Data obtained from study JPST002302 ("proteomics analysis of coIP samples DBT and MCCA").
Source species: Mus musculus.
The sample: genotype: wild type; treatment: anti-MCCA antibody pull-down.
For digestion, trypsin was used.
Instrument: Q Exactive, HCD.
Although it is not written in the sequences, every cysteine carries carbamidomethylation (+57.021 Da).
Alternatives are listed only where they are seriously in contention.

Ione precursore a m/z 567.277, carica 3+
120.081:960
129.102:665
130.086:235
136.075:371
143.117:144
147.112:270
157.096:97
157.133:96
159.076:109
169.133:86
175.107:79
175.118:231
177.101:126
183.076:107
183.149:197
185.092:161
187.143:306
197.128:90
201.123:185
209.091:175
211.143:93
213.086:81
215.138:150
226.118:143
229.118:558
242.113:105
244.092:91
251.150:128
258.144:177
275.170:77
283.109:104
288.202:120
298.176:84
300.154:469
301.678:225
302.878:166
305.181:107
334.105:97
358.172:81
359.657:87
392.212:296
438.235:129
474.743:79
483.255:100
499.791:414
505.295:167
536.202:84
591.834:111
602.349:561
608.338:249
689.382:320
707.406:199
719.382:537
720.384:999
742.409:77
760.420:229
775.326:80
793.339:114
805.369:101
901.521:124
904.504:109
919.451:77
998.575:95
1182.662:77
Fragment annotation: 147.112: y1 +K, 305.181: y3 +TG, 392.212: y4 +S, 505.295: y5 +L, 602.349: y6 +P, 301.678: y6++, 689.382: y7 +S, 760.420: y8 +A, 536.202: b5, 793.339: b8 +VTG, 129.102: y1-H2O, 130.086: y1-NH3, 742.409: y8-H2O, 185.092: b2-H2O, 775.326: b8-H2O, 175.107: a2, 258.144: internal VTG, 298.176: internal SPL, 334.105: internal DM(ox)A, 120.081: imm. F
Sequences that fit:
1) TTDM(ox)AVTGFASPLSTGK, probability 99%
Calculated mass: 1698.8135 Da
Explained intensity: 38%
Cleavages seen: 9 of 16
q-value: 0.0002
Organism: Mus musculus
Precursor neutral mass: 1698.809 Da